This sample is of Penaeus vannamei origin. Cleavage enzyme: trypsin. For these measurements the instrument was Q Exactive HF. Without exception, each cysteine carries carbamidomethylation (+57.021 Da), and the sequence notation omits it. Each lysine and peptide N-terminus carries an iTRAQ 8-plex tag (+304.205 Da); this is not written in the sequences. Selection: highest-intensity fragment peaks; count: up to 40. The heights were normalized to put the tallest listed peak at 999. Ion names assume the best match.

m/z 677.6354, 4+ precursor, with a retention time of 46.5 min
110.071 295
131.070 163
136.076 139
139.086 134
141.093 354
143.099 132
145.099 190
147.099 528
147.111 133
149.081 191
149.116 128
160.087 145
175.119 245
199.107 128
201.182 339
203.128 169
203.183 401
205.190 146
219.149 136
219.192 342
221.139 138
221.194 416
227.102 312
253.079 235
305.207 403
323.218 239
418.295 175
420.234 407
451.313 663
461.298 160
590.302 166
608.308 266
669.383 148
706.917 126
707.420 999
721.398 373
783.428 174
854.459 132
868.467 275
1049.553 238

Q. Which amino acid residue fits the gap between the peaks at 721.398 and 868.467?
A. The gap amounts to 147.069; the matching residue is phenylalanine (F) at residue mass 147.068.

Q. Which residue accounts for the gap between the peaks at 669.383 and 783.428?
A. The gap equals 114.045 and corresponds to asparagine (N), which has a residue mass of 114.043.

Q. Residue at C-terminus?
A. Lysine [K].

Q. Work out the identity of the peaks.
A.
451.313,y1 +K
669.383,y2 +W[Dioxidation]
783.428,y3 +N
854.459,y4 +A
420.234,b1 +D
608.308,b3 +ST
721.398,b4 +L
868.467,b5 +F
707.420,b7++ +IK
590.302,b3-H2O
305.207,whole tag

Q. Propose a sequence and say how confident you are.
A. DSTLFIKPELTANW[Dioxidation]K
ID confidence: probable, 90%
Also possible: n/a

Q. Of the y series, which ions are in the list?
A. y1, y2, y3 and y4.

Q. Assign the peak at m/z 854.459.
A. mz=854.459; ion=y4; description=the last 4 residues (ANWK), charge 1+